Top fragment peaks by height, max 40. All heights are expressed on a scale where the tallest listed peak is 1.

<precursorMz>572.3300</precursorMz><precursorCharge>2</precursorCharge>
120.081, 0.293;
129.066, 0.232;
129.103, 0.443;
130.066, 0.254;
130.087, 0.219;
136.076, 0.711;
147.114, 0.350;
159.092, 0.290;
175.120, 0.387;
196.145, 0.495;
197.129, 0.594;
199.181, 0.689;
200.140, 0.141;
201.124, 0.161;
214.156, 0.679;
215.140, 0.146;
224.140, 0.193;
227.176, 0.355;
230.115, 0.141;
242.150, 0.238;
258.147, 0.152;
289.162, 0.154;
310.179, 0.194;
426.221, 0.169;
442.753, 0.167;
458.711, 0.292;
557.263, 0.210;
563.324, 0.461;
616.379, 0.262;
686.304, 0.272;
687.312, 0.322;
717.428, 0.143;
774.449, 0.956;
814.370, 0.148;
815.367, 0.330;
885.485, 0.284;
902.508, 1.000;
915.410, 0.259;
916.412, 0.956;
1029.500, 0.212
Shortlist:
1. QIQGTTNLLR, almost certain, 99%
Elemental formula: C48H86N16O16; Calculated mass: 1142.6408 Da; Explained intensity: 34%; Backbone bonds with an ion: 5 of 9; Residues the ladder does not order: Q1-I2, T6-L9
Matched peaks:
175.12 y1
616.38 y5
717.43 y6
774.45 y7
902.51 y8
242.15 b2
885.49 y8-NH3
442.75 y8-H2O 2+
224.14 b2-H2O
214.16 a2
563.32 precursor-H2O 2+

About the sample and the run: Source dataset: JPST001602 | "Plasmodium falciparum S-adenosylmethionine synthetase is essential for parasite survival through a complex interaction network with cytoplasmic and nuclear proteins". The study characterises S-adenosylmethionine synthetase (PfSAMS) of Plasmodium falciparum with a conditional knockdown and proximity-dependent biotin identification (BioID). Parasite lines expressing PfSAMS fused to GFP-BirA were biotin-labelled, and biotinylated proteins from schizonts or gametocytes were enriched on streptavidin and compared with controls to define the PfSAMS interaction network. Sample conditions: organism: Plasmodium falciparum; strain: NF54; extract: streptavidin pull-down of biotinylated proteins; method: nanoLC-MS/MS Orbitrap Exploris 480 DDA positive mode. The peptides result from digestion with trypsin. Method used for fragmentation: HCD.